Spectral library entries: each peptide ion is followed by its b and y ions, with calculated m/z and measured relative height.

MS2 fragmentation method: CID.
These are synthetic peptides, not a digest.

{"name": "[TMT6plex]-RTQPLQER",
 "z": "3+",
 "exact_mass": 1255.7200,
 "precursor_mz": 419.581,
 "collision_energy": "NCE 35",
 "productMz": [175.119,193.639,216.614,244.163,273.156,304.162,308.192,321.682,356.719,385.711,386.271,413.261,432.220,436.235,477.290,487.319,541.811,545.304,615.378,642.357,770.416,825.514],
 "i": [0.27,0.02,0.01,0.03,0.01,0.07,0.08,0.15,0.03,0.06,0.13,0.08,0.19,0.02,0.41,0.14,1.00,0.06,0.03,0.16,0.02,0.01],
 "label": ["y1+","b1++","y3++","b2++","y4++","y2+","b3++","y5++","b4++","y6++","b1+","b5++","y3+","y7++","b6++","b2+","b7++","y4+","b3+","y5+","y6+","b5+"]}

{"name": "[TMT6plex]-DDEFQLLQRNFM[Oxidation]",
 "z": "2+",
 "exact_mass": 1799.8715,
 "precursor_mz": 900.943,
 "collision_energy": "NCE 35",
 "productMz": [313.122,345.197,460.224,583.266,589.267,687.864,711.324,736.335,744.886,818.420,824.408,864.394,937.492,977.478,1065.551,1090.562,1212.619,1218.620,1341.662,1374.721,1456.689,1488.764,1635.833],
 "i": [0.02,0.38,0.91,0.09,0.36,0.26,0.15,0.34,0.68,1.00,0.26,0.43,0.15,0.51,0.09,0.49,0.23,0.28,0.45,0.06,0.21,0.02,0.02],
 "label": ["y2+","b1+","b2+","y4+","b3+","b9++","y5+","b4+","b10++","b11++","y6+","b5+","y7+","b6+","y8+","b7+","y9+","b8+","y10+","b9+","y11+","b10+","b11+"]}

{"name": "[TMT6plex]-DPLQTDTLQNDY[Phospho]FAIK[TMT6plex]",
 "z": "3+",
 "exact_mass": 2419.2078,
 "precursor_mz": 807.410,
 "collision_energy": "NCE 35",
 "productMz": [345.197,354.236,376.276,442.250,475.751,489.360,533.265,555.334,560.397,590.286,654.315,683.393,707.465,710.857,761.381,784.440,818.895,869.419,899.467,933.448,950.495,989.990,1000.515,1038.516,1065.522,1113.599,1179.565,1241.657,1355.700],
 "i": [0.08,0.01,1.00,0.13,0.03,0.48,0.06,0.11,0.35,0.16,0.31,0.28,0.36,0.07,0.13,0.29,0.02,0.09,0.16,0.09,0.13,0.03,0.16,0.07,0.11,0.34,0.19,0.22,0.06],
 "label": ["b1+","y4++","y1+","b2+","y5++","y2+","y6++","b3+","y3+","y7++","y8++","b4+","y4+","y9++","y10++","b5+","y11++","y12++","b6+","y13++","y5+","y14++","b7+","y15++","y6+","b8+","y7+","b9+","b10+"]}

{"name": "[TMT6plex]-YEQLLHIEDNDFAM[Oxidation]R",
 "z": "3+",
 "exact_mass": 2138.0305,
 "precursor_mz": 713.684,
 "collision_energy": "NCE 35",
 "productMz": [393.234,507.203,522.276,540.260,563.745,628.348,632.275,650.335,655.287,685.861,742.883,763.419,769.330,800.396,873.909,876.503,884.357,909.449,982.967,1013.562,1126.646,1263.542],
 "i": [0.03,0.71,0.06,0.18,0.21,0.18,0.15,0.15,0.03,0.41,0.03,0.38,0.18,0.59,0.09,1.00,0.18,0.09,0.03,0.50,0.29,0.06],
 "label": ["b1+","y8++","b2+","y4+","y9++","b8++","y10++","b3+","y5+","b9++","b10++","b4+","y6+","b11++","y14++","b5+","y7+","b13++","b14++","b6+","b7+","y10+"]}

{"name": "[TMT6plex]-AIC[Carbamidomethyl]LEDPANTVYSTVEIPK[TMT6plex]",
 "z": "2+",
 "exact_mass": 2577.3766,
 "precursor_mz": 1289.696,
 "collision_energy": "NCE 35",
 "productMz": [376.276,414.291,473.328,574.322,586.413,687.406,715.455,775.935,814.524,816.449,881.975,915.571,931.476,1002.603,1099.566,1165.667,1213.608,1264.735,1314.656,1365.783,1413.724,1479.826,1550.863,1576.788,1647.916,1663.820,1762.943,1764.868,1863.936,1891.985,1992.979],
 "i": [0.02,0.03,0.44,0.07,0.08,0.06,0.07,0.01,0.04,0.13,0.01,0.05,1.00,0.08,0.05,0.12,0.06,0.05,0.04,0.04,0.10,0.02,0.01,0.09,0.57,0.04,0.07,0.02,0.04,0.02,0.14],
 "label": ["y1+","b2+","y2+","b3+","y3+","b4+","y4+","y12++","y5+","b5+","y14++","y6+","b6+","y7+","b8+","y8+","b9+","y9+","b10+","y10+","b11+","y11+","y12+","b12+","y13+","b13+","y14+","b14+","b15+","y15+","b16+"]}

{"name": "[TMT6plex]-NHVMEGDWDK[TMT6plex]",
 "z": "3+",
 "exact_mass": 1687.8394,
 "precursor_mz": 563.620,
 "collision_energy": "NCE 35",
 "productMz": [241.140,290.674,339.195,344.213,356.194,376.276,396.708,420.715,425.219,449.226,481.272,489.740,491.303,506.740,555.260,580.340,599.779,604.795,657.293,677.382,711.381,792.409,840.424,849.430,897.445,978.473,1012.472,1109.513],
 "i": [0.03,0.25,0.06,0.02,0.19,0.37,0.01,0.37,0.01,0.24,0.23,0.05,0.68,1.00,0.10,0.24,0.43,0.05,0.44,0.44,0.08,0.08,0.02,0.22,0.03,0.13,0.08,0.05],
 "label": ["b2++","b3++","y3++","b1+","b4++","y1+","y4++","b5++","y5++","b6++","b2+","y6++","y2+","b7++","y7++","b3+","b8++","y8++","b9++","y3+","b4+","y4+","b5+","y5+","b6+","y6+","b7+","y7+"]}

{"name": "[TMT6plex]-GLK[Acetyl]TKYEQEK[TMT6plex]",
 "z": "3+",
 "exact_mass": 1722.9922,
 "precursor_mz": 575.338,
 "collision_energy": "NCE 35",
 "productMz": [188.642,317.192,376.276,381.713,400.276,463.245,481.797,505.318,527.293,546.319,570.381,610.348,633.377,662.869,671.429,674.869,762.419,799.524,925.483,962.587,1091.630],
 "i": [0.03,0.04,0.43,0.04,0.25,0.08,0.37,0.55,0.02,0.69,0.01,0.34,1.00,0.02,0.02,0.27,0.42,0.10,0.42,0.05,0.04],
 "label": ["y1++","y3++","y1+","y4++","b2+","y5++","b6++","y2+","y6++","b7++","b3+","b8++","y3+","y8++","b4+","b9++","y4+","b5+","y5+","b6+","b7+"]}

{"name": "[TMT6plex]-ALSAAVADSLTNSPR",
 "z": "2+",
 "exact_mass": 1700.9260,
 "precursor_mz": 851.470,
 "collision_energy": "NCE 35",
 "productMz": [272.172,301.207,359.204,387.709,414.291,473.247,501.323,572.361,574.294,643.398,644.828,687.378,742.466,774.410,813.503,889.437,928.530,960.474,1015.562,1059.543,1128.646,1130.580,1201.617,1229.694,1288.649,1343.737,1401.733,1430.769,1527.822],
 "i": [0.02,0.17,0.03,0.01,0.20,0.06,0.21,0.24,0.07,0.39,0.13,0.04,0.35,1.00,0.16,0.12,0.70,0.30,0.06,0.20,0.03,0.23,0.16,0.05,0.29,0.04,0.16,0.05,0.02],
 "label": ["y2+","b1+","y3+","y7++","b2+","y4+","b3+","b4+","y5+","b5+","y13++","y6+","b6+","y7+","b7+","y8+","b8+","y9+","b9+","y10+","b10+","y11+","y12+","b11+","y13+","b12+","y14+","b13+","b14+"]}